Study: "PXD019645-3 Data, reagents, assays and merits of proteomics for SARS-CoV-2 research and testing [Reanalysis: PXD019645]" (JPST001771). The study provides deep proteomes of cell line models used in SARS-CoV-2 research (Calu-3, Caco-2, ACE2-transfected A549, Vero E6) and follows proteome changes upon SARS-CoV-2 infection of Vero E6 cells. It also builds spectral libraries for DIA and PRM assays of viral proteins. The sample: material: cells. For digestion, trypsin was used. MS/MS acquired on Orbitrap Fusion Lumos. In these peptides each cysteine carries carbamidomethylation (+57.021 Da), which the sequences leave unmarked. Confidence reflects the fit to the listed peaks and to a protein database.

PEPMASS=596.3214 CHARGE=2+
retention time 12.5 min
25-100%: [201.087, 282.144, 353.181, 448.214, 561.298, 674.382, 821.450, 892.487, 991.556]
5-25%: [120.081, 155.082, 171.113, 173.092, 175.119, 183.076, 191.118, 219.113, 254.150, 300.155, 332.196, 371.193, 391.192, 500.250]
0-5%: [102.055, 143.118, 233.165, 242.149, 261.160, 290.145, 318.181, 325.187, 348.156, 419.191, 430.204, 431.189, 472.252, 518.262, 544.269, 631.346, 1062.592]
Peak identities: 102.055 a1+; 120.081 imm F; 143.118 internal AV-CO; 171.113 internal AV; 173.092 a2+; 175.119 y1+; 183.076 b2-H2O+; 191.118 internal AF-CO; 201.087 b2+; 219.113 internal AF; 233.165 internal FL-CO; 242.149 internal AVA; 261.160 internal FL; 282.144 b3-H2O+; 290.145 y2+; 300.155 b3+; 318.181 internal VAF; 332.196 internal AFL; 353.181 b4-H2O+; 371.193 b4+; 391.192 y3+; 430.204 y4-H2O+; 431.189 y4-NH3+; 448.214 y4+; 500.250 b5-H2O+; 518.262 b5+; 544.269 y5-NH3+; 561.298 y5+; 631.346 b6+; 674.382 y6+; 821.450 y7+; 892.487 y8+; 991.556 y9+; 1062.592 y10+
Match: EAVAFLLGTDR [almost certain]
PTMs: none | Formula: C53H86N14O17 | Calculated monoisotopic mass: 1190.6295 Da | Cleavages seen: 10 of 10 | Residues whose order the peaks leave open: none